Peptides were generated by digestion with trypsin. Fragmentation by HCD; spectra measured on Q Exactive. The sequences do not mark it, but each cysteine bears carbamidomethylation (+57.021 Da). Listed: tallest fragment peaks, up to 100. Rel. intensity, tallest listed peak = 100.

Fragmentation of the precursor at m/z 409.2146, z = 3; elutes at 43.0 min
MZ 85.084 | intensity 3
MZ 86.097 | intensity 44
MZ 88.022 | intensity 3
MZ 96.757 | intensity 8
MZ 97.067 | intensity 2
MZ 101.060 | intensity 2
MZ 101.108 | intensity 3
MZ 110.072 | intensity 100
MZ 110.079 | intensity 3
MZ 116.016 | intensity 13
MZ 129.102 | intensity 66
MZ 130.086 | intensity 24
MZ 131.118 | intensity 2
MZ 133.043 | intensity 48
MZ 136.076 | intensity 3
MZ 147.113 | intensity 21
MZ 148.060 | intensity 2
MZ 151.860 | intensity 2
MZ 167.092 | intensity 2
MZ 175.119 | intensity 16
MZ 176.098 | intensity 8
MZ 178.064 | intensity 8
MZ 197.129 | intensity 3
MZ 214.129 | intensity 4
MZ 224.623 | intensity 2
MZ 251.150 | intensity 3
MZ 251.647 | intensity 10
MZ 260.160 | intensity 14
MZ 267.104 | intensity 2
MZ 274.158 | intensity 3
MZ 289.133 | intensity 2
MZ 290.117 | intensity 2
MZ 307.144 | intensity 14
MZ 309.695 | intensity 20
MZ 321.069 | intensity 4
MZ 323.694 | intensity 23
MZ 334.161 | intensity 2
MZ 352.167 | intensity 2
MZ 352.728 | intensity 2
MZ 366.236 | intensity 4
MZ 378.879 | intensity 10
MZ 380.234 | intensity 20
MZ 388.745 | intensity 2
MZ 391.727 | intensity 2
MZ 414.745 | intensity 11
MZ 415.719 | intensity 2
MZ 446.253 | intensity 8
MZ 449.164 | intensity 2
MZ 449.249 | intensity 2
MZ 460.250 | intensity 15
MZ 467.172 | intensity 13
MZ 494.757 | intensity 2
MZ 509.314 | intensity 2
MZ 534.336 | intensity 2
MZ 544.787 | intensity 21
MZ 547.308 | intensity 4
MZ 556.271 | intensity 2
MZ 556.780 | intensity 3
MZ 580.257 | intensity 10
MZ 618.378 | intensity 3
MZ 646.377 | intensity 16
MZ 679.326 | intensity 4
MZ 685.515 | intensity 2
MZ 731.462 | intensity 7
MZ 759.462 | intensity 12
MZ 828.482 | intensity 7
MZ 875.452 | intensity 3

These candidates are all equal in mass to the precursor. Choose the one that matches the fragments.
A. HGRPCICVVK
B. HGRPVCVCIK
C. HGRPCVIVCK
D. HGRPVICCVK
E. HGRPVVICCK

E, HGRPVVICCK. The number of matched b and y ions is 5 for A, 8 for B, 7 for C, 8 for D and 16 for E.

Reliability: very strong
Fragment ions:
m/z 147.113: y(1)
m/z 307.144: y(2)
m/z 467.172: y(3)
m/z 580.257: y(4)
m/z 679.326: y(5)
m/z 875.452: y(7)
m/z 544.787: y(9)(2+)
m/z 176.098: b(3)(2+)
m/z 224.623: b(4)(2+)
m/z 547.308: b(5)
m/z 274.158: b(5)(2+)
m/z 646.377: b(6)
m/z 323.694: b(6)(2+)
m/z 759.462: b(7)
m/z 380.234: b(7)(2+)
m/z 460.250: b(8)(2+)
m/z 129.102: y(1)-H2O
m/z 130.086: y(1)-NH3
m/z 289.133: y(2)-H2O
m/z 290.117: y(2)-NH3
m/z 449.164: y(3)-H2O
m/z 334.161: b(3)-NH3
m/z 167.092: a(2)
m/z 618.378: a(6)
m/z 731.462: a(7)
m/z 197.129: internal PV
m/z 214.129: internal GR
m/z 321.069: internal CC
m/z 86.097: immonium L/I
m/z 101.108: immonium K
m/z 110.072: immonium H
m/z 133.043: immonium C(cam)